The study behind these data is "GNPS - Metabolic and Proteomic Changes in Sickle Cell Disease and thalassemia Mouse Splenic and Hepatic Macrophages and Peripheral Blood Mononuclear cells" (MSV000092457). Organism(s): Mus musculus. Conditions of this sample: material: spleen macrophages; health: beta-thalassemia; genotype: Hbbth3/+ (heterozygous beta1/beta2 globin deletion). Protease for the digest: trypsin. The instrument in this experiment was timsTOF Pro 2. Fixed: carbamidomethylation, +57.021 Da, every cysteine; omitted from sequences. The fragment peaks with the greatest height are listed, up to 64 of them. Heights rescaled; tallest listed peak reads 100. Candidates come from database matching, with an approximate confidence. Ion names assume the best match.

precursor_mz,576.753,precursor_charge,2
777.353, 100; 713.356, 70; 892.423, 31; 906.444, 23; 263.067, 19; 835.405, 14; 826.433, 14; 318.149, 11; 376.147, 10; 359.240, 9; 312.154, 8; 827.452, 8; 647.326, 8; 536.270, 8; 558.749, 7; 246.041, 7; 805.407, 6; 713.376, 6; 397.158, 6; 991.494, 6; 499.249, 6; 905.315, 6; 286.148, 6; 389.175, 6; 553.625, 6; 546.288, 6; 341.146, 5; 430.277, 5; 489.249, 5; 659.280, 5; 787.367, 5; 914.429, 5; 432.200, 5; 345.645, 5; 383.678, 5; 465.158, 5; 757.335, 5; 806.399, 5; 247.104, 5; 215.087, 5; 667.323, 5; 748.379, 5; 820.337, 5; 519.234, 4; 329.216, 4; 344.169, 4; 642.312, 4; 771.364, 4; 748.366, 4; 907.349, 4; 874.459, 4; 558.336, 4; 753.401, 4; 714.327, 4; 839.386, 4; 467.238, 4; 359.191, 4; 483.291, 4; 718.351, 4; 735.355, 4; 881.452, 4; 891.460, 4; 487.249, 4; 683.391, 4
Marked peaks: 777.353 (y6), 389.175 (y6++), 519.234 (y8++ +M(ox)I), 263.067 (b2 +DM(ox)), 376.147 (b3 +I), 286.148 (y2-NH3), 432.200 (y3-H2O), 826.433 (y7-CH4SO)
Top hit: DM(ox)IPTEM(ox)QR (probable)
PTMs: oxidation on M2 and oxidation on M7
Cleavages seen: 3 of 8
From protein: Rho guanine nucleotide exchange factor 1 (Arhgef1, Q61210)
Organism: Mus musculus